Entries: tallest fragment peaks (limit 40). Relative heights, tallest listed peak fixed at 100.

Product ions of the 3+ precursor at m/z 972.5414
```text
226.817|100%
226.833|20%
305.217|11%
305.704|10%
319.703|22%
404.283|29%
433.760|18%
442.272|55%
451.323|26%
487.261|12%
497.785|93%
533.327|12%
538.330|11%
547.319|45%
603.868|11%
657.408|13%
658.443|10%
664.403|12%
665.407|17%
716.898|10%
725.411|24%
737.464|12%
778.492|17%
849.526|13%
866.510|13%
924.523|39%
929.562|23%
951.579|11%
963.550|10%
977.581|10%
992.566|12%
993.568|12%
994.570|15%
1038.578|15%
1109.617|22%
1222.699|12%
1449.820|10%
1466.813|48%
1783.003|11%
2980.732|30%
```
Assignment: (+304.21)-HPVVEQVLNEPFIANPLNLSPQR - near certain
Calculated monoisotopic mass: 2914.5990 Da; Precursor mass error: +1.2 ppm; Matched intensity: 54%; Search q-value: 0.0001
Peak annotations: b6^2 at 497.785, b1 at 442.272, y13 at 1466.813, b7^2 at 547.319, y8 at 924.523, b10^2 at 725.411, b3^2 at 319.703, y10 at 1109.617, b5^2 at 433.760, y9 at 1038.578, b6 at 994.570, b5 at 866.510, y4 at 487.261, b4 at 737.464, y11 at 1222.699, whole tag at 305.217, b8^2 at 603.868, b10 at 1449.820, b10-NH3^2 at 716.898

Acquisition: Proteolysis was carried out with trypsin. Note that the instrument was Orbitrap Fusion Lumos.